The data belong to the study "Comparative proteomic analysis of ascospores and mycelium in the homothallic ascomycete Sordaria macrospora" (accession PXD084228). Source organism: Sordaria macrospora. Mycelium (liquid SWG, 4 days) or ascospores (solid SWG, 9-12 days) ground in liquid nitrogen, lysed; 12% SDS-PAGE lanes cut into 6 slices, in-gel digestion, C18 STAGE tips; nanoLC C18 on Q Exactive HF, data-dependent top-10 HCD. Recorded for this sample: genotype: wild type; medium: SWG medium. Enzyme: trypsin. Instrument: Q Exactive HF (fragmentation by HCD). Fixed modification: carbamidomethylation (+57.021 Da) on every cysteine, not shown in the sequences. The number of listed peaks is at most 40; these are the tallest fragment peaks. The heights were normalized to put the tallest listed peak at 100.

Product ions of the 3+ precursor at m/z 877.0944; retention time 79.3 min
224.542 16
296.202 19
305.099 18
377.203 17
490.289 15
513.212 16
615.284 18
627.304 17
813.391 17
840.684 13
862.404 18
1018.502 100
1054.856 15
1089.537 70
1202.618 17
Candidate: VAEEWPEGTEIWLAGVDQELTEK - strong, 90%
Elemental formula: C118H177N27O41
Precursor error: +0.7 ppm
Intensity explained: 66%
Bond coverage: 7 of 22
Taxon: Sordaria macrospora
Matched peaks:
| m/z | ion |
|---|---|
| 1018.502 | y9 |
| 1089.537 | y10 |
| 615.284 | b5 |
| 862.404 | y7 |
| 377.203 | y3 |
| 1202.618 | y11 |
| 490.289 | y4 |